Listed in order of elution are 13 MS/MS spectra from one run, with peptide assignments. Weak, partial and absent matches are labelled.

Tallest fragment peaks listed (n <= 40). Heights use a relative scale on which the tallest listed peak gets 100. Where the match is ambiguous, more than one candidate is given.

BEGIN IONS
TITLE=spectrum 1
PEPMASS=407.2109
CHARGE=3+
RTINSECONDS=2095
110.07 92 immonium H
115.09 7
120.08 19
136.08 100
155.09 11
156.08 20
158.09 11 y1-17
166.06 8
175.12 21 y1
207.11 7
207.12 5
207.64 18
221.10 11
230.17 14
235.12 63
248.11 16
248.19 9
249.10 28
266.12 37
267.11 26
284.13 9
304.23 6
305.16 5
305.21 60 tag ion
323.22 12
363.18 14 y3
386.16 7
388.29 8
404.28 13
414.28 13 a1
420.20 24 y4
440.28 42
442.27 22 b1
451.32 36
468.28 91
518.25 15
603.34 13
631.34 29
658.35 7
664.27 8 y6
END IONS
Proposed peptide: (tmtpro)-HIEDGMGR selected as M+1 (uncertain, 55%)

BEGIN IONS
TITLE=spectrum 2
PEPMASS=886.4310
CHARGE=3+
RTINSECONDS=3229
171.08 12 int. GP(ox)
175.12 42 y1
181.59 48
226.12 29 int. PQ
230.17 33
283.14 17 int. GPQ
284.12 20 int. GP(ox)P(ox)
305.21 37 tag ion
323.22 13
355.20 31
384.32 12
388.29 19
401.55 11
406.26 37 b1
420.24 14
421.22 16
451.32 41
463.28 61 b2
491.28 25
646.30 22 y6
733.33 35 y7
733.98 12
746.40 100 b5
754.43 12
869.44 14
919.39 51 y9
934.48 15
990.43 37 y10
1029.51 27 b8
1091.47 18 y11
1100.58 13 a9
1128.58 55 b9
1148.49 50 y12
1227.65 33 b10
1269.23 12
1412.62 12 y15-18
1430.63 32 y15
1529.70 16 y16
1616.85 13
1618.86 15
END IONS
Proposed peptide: (tmtpro)-TGP(ox)P(ox)GP(ox)P(ox)GVVGPQGTAGESGPMGER (favoured, 75%)

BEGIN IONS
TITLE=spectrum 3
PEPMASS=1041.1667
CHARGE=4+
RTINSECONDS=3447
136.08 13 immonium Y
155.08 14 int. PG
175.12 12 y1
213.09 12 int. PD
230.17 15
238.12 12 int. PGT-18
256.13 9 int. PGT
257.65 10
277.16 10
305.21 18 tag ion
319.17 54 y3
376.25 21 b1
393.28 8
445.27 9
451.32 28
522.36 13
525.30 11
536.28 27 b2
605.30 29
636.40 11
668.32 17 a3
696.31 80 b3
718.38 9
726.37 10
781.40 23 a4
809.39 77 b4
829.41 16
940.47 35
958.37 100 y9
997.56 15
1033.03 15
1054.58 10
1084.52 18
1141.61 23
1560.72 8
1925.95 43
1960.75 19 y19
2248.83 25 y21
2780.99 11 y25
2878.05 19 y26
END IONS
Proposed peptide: (tmtpro)-AC(cam)C(cam)LPGTYGPDC(cam)QEC(cam)QGGSERPC(cam)SGN(deam)GYC(cam)SGDGSR (probable, 85%)
Mass error: -0.7 ppm
Share of listed intensity explained: 62%
Protein match: Protein disulfide isomerase Creld2 (Creld2, Q9CYA0)
Residues whose order the peaks leave open: P5-G9, D11-E14, C15-Q16, G17-N26, G27-D32, G33-S34

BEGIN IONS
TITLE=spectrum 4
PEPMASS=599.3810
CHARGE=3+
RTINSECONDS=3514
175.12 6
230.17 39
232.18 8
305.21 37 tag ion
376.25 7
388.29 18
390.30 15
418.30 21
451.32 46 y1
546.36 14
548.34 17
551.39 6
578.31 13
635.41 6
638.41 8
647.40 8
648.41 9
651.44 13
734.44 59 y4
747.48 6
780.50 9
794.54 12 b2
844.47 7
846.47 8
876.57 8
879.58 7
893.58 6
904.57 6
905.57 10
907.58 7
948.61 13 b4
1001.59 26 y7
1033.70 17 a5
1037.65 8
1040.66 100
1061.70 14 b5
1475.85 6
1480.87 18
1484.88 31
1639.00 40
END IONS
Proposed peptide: (tmtpro)-GK(tmtpro)PGLPGEK(tmtpro) selected as M+1 (secure, 98%)
Share of listed intensity explained: 32%
Protein match: Collagen alpha-1(VI) chain (Col6a1, Q04857)
Residues whose order the peaks leave open: G1-K2, P3-G4, P6-E8

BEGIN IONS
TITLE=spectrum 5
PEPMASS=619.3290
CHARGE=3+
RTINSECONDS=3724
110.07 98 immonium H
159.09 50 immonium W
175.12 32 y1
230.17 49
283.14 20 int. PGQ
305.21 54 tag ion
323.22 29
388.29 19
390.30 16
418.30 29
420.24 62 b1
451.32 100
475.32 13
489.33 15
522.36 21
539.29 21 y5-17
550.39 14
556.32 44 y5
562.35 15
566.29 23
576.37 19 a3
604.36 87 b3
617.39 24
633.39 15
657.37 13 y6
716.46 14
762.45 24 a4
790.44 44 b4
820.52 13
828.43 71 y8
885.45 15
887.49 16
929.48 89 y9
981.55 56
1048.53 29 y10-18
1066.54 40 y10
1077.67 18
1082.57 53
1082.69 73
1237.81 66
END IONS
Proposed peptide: (tmtpro)-N(deam)ALWHTGNTPGQVR (secure, 99%)
Mass error: -0.5 ppm
Share of listed intensity explained: 53%
Protein match: Thrombospondin-1 (Thbs1, P35441)
Residues whose order the peaks leave open: A2-L3, G7-N8, P10-V13

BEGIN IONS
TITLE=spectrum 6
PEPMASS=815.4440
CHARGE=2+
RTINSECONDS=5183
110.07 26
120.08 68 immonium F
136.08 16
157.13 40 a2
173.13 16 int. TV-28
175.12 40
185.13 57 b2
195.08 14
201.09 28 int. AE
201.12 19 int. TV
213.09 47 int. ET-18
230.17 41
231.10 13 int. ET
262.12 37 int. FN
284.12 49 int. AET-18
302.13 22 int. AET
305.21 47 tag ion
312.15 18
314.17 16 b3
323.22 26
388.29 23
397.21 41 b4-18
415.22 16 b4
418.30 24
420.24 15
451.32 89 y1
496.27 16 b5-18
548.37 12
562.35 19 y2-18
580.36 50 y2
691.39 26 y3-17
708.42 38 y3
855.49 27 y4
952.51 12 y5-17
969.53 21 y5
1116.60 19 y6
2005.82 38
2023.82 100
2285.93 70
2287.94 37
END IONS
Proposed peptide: LAETVFNFQEK(tmtpro) (secure, 99%)
Mass error: -0.0 ppm
Share of listed intensity explained: 62%
Protein match: Cytoplasmic dynein 1 heavy chain 1 (Dync1h1, Q9JHU4)
Residues whose order the peaks leave open: L1-A2

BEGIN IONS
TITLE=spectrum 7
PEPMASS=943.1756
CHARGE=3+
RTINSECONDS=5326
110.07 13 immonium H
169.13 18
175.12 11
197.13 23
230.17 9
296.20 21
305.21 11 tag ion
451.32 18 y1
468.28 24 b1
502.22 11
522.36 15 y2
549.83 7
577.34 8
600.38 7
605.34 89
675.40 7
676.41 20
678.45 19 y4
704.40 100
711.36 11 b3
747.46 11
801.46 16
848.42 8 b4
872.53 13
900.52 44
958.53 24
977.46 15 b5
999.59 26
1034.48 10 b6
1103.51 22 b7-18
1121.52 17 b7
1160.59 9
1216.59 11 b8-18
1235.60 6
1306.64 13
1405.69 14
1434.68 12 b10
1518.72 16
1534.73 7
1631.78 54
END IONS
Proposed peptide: (tmtpro)-YENHEGSLAETVSISNLGVAK(tmtpro) selected as M+1 (secure, 98%)
Share of listed intensity explained: 26%
Protein match: Cation-independent mannose-6-phosphate receptor (Igf2r, Q07113)
Residues whose order the peaks leave open: E2-N3, L8-E10, T11-L17, G18-V19

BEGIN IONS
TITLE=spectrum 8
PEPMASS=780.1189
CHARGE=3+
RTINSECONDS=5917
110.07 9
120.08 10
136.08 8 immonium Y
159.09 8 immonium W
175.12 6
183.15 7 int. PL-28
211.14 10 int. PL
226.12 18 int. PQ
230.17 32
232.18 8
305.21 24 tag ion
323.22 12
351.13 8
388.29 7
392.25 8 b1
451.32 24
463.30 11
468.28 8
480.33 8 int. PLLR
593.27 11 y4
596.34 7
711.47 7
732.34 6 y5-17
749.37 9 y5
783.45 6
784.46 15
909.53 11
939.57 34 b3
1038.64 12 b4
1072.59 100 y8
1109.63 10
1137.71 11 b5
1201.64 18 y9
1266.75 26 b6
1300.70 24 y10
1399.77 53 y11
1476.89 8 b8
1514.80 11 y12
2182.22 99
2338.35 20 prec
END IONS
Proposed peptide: (tmtpro)-SK(tmtpro)DVVEPLLRPQWY (secure, 99%)
Mass error: +0.3 ppm
Share of listed intensity explained: 60%
Protein match: Valine--tRNA ligase (Vars1, Q9Z1Q9)
Residues whose order the peaks leave open: P7-L8, P11-Y14

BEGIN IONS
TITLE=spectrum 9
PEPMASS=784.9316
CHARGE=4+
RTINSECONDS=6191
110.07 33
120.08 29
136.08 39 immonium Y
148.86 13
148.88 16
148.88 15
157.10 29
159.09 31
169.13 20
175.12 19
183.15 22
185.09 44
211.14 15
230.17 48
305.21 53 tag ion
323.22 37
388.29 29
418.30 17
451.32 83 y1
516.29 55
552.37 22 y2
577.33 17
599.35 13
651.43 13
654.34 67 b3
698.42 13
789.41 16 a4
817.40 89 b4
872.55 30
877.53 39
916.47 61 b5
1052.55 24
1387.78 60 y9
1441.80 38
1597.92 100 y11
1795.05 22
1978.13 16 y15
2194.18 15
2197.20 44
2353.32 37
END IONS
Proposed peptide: (tmtpro)-GYEYVLEPSPVPLPLDRPQETK(tmtpro) selected as M+1 (probable, 85%)
Share of listed intensity explained: 44%
Protein match: RCC1-like G exchanging factor-like protein (Rcc1l, Q9CYF5)
Residues whose order the peaks leave open: G1-E3, L6-E7, P8-V11, P12-L13, P14-E20

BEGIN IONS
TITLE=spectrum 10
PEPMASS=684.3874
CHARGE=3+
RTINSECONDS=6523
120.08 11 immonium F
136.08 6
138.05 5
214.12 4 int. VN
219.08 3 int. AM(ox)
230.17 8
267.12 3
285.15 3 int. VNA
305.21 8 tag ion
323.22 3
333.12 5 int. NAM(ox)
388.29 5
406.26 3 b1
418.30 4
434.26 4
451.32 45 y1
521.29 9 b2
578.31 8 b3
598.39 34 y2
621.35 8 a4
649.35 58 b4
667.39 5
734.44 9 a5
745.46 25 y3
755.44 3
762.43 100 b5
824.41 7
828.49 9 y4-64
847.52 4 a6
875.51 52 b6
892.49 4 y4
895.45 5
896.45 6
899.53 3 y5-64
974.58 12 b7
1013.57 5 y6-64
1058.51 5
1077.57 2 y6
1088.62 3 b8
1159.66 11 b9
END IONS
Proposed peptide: (tmtpro)-TDGALLVNAM(ox)FFK(tmtpro) (secure, 99%)
Mass error: -0.7 ppm
Share of listed intensity explained: 87%
Protein match: Serpin H1 (Serpinh1, P19324)
Residues whose order the peaks leave open: none

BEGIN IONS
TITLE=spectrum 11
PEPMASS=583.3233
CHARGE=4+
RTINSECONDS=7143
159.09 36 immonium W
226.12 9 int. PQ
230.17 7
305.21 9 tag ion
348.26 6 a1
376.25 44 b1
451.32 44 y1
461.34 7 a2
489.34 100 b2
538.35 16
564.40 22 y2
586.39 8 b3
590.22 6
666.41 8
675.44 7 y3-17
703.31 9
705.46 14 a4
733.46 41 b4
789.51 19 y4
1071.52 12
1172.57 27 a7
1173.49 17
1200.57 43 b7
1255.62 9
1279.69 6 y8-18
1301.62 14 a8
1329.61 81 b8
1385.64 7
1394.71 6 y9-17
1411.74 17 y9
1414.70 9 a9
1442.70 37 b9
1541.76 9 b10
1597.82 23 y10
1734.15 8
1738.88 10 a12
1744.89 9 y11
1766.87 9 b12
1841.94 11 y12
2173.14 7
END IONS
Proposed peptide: (tmtpro)-ALPFWNEEIVPQIK(tmtpro) and a calcium ion in place of two protons (+37.947 Da), position not fixed by the fragments (probable, 90%)
Protein match: Phosphoglycerate mutase 1 (Pgam1, Q9DBJ1)

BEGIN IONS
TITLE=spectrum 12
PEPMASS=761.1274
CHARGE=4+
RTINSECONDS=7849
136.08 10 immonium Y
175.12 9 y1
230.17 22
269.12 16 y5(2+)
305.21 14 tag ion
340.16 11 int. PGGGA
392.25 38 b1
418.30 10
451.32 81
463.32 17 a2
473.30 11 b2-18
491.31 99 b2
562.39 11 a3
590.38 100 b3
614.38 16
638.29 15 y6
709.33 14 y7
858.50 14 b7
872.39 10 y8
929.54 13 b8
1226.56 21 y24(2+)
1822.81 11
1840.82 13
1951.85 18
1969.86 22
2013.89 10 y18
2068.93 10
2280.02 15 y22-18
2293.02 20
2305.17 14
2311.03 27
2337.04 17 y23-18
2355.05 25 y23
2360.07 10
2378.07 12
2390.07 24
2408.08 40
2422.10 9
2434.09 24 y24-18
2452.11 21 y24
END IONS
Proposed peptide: (tmtpro)-SVVPGGGAVEAALSIYLENYATSMGSR and a calcium ion in place of two protons (+37.947 Da), position not fixed by the fragments (uncertain, 40%)

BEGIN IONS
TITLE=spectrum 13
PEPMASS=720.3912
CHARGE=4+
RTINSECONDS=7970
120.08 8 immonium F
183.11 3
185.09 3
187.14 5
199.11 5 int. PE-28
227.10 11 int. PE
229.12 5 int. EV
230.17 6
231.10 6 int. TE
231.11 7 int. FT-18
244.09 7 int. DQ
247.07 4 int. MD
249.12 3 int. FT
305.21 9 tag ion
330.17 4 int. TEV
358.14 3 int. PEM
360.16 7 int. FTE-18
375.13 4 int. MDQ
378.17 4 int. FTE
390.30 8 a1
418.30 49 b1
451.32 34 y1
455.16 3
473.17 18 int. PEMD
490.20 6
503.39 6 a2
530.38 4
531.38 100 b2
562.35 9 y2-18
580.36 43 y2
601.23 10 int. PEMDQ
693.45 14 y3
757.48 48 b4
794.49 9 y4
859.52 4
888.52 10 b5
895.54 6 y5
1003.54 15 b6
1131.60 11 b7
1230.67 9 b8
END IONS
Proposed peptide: (tmtpro)-LIPEMDQVFTEVEM(ox)TTLEK(tmtpro) selected as M+1 (probable, 90%)
Share of listed intensity explained: 94%
Protein match: Hypoxia up-regulated protein 1 (Hyou1, Q9JKR6)
Residues whose order the peaks leave open: P3-E4, F9-M14

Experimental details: The sample was obtained from Mus musculus. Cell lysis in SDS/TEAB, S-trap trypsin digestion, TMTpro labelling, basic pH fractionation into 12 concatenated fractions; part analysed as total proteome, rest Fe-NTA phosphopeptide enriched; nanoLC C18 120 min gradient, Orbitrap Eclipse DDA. Recorded for this sample: material: chondrocytes; extract: total protein (unenriched); fraction: 03. enzyme=trypsin.